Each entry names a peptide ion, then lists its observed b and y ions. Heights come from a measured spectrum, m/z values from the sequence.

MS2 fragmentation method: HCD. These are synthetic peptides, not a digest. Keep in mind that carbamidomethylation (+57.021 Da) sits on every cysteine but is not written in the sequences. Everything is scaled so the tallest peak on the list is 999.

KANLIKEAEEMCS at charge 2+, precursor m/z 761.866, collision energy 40
106.05(141) = y1
200.14(346) = b2
266.08(999) = y2
314.18(141) = b3
397.12(51) = y3
427.27(372) = b4
540.35(436) = b5
563.81(38) = b10^2
668.45(64) = b6
797.49(90) = b7
868.53(64) = b8
983.38(26) = y8
997.57(51) = b9
1126.61(51) = b10
1257.65(26) = b11

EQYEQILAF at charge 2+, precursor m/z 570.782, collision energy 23
166.09(999) = y1
237.12(480) = y2
350.21(70) = y3
463.29(60) = y4
678.27(130) = b5
791.36(529) = b6
904.44(310) = b7
975.48(340) = b8

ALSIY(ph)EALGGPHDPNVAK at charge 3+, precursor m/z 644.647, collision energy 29
147.11(150) = y1
159.11(10) = y3^2
185.13(380) = b2
218.15(150) = y2
272.16(150) = b3
317.22(40) = y3
439.23(20) = y8^2
467.74(20) = y9^2
496.25(160) = y10^2
528.31(519) = y5
552.79(130) = y11^2
588.31(150) = y12^2
643.34(70) = y6
645.30(120) = b12^2
652.83(140) = y13^2
757.32(40) = b6
774.35(999) = y14^2
780.40(20) = y7
828.35(20) = b7
830.89(200) = y15^2
874.41(689) = y16^2
877.45(90) = y8
934.47(120) = y9
991.50(290) = y10
1104.58(100) = y11
1175.62(40) = y12

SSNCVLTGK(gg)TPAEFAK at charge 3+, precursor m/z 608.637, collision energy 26
147.11(50) = y1
175.07(220) = b2
218.15(50) = y2
289.11(20) = b3
331.68(200) = y6^2
365.22(70) = y3
382.20(70) = y7^2
449.14(90) = b4
494.26(70) = y4
503.27(120) = y8^2
531.78(230) = y9^2
548.21(90) = b5
565.30(80) = y5
581.78(50) = b10^2
582.31(370) = y10^2
638.85(260) = y11^2
661.30(70) = b6
662.35(999) = y6
688.38(130) = y12^2
762.35(50) = b7
763.40(450) = y7
768.40(280) = y13^2
819.37(20) = b8
825.42(450) = y14^2
868.94(100) = y15^2
1005.54(40) = y8
1062.56(130) = y9
1162.55(40) = b10
1163.61(140) = y10
1276.69(60) = y11

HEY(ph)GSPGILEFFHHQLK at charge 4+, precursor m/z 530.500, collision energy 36
147.11(999) = y1
260.20(470) = y2
267.11(649) = b2
331.69(230) = y5^2
388.26(90) = y3
478.76(320) = y7^2
489.27(220) = y12^3
510.14(360) = b3
525.31(599) = y4
543.28(280) = y8^2
567.16(390) = b4
599.82(769) = y9^2
654.19(929) = b5
656.36(100) = y10^2
662.37(390) = y5
684.87(509) = y11^2
808.27(549) = b7
809.44(250) = y6
956.51(410) = y7
1085.55(130) = y8

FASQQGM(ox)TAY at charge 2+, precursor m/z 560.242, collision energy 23
182.08(999) = y1
219.11(130) = b2
253.12(190) = y2
306.14(30) = b3
354.17(100) = y3
501.20(10) = y4
558.22(80) = y5
562.26(170) = b5
619.28(40) = b6
686.28(70) = y6
766.32(150) = b7
814.34(30) = y7
867.37(280) = b8
938.40(430) = b9

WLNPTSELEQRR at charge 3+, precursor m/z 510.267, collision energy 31
175.12(30) = y1
230.14(10) = y3^2
300.17(70) = b2
351.21(20) = y5^2
414.21(20) = b3
459.28(20) = y3
509.77(40) = y8^2
558.29(609) = y9^2
615.32(999) = y10^2
671.86(480) = y11^2
677.84(30) = b11^2

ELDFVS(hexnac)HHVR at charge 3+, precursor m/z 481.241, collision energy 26
175.12(589) = y1
243.13(360) = b2
274.19(460) = y2
274.66(110) = y4^2
358.16(240) = b3
411.25(999) = y3
419.71(30) = y5^2
469.25(130) = y6^2
505.23(140) = b4
542.78(130) = y7^2
548.31(729) = y4
600.29(400) = y8^2
604.30(50) = b5

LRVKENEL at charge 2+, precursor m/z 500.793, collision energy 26
132.10(150) = y1
270.19(110) = b2
369.26(80) = b3
370.72(60) = b6^2
435.25(999) = b7^2
444.25(789) = y7^2
497.36(170) = b4
626.40(170) = b5
731.39(100) = y6
740.44(190) = b6
869.48(70) = b7

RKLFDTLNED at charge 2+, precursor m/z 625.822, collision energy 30
134.04(72) = y1
263.09(304) = y2
377.13(478) = y3
381.22(145) = b6^2
398.29(217) = b3
437.76(333) = b7^2
494.78(492) = b8^2
545.36(174) = b4
559.30(825) = b9^2
660.38(492) = b5
761.43(434) = b6
874.51(999) = b7
988.56(825) = b8